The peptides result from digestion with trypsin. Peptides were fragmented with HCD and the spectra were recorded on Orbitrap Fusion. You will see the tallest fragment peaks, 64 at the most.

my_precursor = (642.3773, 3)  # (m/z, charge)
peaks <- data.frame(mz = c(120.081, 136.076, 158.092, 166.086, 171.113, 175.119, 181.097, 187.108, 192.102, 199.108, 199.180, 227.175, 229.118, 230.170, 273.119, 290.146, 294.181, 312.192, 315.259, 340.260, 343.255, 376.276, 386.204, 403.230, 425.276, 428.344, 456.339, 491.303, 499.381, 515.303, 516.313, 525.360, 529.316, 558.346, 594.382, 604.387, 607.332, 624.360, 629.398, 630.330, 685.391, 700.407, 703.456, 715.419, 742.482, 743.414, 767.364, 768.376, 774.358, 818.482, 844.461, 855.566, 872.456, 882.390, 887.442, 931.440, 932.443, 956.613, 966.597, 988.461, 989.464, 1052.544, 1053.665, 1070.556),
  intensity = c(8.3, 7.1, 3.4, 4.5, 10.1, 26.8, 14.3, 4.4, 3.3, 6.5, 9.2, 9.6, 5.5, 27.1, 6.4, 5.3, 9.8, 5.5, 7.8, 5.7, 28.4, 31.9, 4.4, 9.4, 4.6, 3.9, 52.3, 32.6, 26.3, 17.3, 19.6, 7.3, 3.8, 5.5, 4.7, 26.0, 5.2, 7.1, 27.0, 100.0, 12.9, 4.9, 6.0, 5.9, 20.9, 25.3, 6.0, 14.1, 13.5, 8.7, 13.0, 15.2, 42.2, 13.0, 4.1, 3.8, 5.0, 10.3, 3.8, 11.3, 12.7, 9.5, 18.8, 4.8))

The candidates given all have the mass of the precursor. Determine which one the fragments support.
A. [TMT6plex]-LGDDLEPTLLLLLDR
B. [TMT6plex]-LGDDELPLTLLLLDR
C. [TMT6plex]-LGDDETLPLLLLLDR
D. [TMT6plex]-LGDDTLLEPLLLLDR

A fits best. Matching the b and y ions to the spectrum gives 15 for A, 12 for B, 11 for C and 10 for D.

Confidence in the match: 0.99
Marked peaks:
mz,ion
158.092,y1-NH3
171.113,int. PT-CO
175.119,y1
181.097,int. PT-H2O
199.108,int. PT
199.180,int. LL-CO
227.175,int. LL
229.118,int. DL
230.170,whole tag
273.119,y2-NH3
290.146,y2
294.181,int. PTL-H2O
312.192,int. PTL
315.259,a1
340.260,int. LLL
343.255,b1
386.204,y3-NH3
403.230,y3
425.276,int. PTLL
515.303,b3
516.313,y4
629.398,y5
630.330,b4
715.419,a5
742.482,y6
743.414,b5
844.461,a6
855.566,y7
872.456,b6
956.613,y8
1052.544,b8-H2O
1053.665,y9
1070.556,b8